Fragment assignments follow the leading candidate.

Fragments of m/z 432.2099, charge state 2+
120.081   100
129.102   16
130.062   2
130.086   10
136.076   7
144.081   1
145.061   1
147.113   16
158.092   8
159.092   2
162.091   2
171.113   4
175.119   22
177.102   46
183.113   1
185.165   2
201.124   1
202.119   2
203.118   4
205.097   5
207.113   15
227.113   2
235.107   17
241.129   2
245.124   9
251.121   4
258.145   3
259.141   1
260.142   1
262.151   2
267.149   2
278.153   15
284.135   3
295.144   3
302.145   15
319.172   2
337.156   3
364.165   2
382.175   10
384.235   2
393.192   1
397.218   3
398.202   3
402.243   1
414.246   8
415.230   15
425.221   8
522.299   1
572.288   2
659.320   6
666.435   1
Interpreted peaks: imm F = 120.081 | y1-H2O = 129.102 | y1-NH3 = 130.086 | y1 = 147.113 | a2 = 177.102 | b2 = 205.097 | internal FS-CO = 207.113 | internal FS = 235.107 | y2-H2O = 260.142 | internal FF-CO = 267.149 | y2 = 278.153 | internal FF = 295.144 | internal FSF-H2O = 364.165 | internal FSF = 382.175 | y3 = 425.221 | y4 = 572.288 | y5 = 659.320
Candidate peptides:
1. GFSFFMK [0.98]
PTMs: none
Chemical formula: C43H58N8O9S
Calculated mass: 862.4047 Da
Intensity explained: 66%
Bond coverage: 5 of 6
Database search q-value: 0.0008
Taxon: Treponema denticola
Precursor neutral mass: 862.405 Da

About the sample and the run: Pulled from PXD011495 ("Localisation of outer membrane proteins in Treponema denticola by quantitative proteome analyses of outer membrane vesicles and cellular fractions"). Sampled organism(s): Treponema denticola ATCC 35405. Recorded for this sample: strain: ATCC 35405. The protein sample was treated with trypsin for digestion. The experiment used Q Exactive as its mass spectrometer.